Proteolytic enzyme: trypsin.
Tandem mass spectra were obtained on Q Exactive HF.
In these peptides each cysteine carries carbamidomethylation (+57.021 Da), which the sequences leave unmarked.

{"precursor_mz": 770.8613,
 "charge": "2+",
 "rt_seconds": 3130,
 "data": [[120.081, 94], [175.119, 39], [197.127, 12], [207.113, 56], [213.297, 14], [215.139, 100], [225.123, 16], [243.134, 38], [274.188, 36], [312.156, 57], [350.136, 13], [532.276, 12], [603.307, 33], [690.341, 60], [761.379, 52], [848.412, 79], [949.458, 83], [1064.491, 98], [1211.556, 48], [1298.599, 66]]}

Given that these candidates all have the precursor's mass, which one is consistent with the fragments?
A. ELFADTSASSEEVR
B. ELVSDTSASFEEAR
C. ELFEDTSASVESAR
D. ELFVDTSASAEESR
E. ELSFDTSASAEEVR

(E)

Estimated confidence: confident
Labelled peaks: imm(F) at 120.081, y1 at 175.119, a2 at 215.139, b2-H2O at 225.123, b2 at 243.134, y2 at 274.188, b3-H2O at 312.156, internal-SFD at 350.136, y4 at 532.276, y5 at 603.307, y6 at 690.341, y7 at 761.379, y8 at 848.412, y9 at 949.458, y10 at 1064.491, y11 at 1211.556, y12 at 1298.599